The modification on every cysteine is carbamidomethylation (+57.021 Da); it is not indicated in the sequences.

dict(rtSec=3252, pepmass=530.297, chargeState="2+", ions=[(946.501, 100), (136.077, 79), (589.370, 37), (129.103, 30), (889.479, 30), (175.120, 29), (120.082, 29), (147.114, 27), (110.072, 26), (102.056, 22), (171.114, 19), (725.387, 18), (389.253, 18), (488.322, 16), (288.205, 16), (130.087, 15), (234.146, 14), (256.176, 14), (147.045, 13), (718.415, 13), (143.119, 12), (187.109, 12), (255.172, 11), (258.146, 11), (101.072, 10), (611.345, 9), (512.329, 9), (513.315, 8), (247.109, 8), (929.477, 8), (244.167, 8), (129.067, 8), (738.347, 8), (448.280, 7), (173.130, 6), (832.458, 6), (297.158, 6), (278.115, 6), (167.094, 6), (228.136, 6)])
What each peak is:
- y1 +R, 175.12
- y2 +L, 288.21
- y3 +T, 389.25
- y4 +V, 488.32
- y5 +T, 589.37
- y6 +E, 718.42
- y7 +N, 832.46
- y8 +G, 889.48
- y9 +G, 946.50
- b2 +IG, 171.11
- b3 +G, 228.14
- y9-NH3, 929.48
- a2, 143.12
- imm E, 102.06
Possible identities:
1) IGGNETVTLR 0.99
Mods: none; Molecular formula: C44H78N14O16; Calculated monoisotopic mass: 1058.5720 Da; Explained intensity: 46%; Bonds covered: 9 of 9; Protein match: Protein-glutamine gamma-glutamyltransferase K (TGM1, P22735); Protein positions: 744-753; Taxon: Homo sapiens; Precursor neutral mass: 1058.579 Da; Order taken from the database: none

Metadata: Derived from Homo sapiens. The sample: material: saliva; clinical group: healthy; fraction: 5. Fragmentation method: HCD.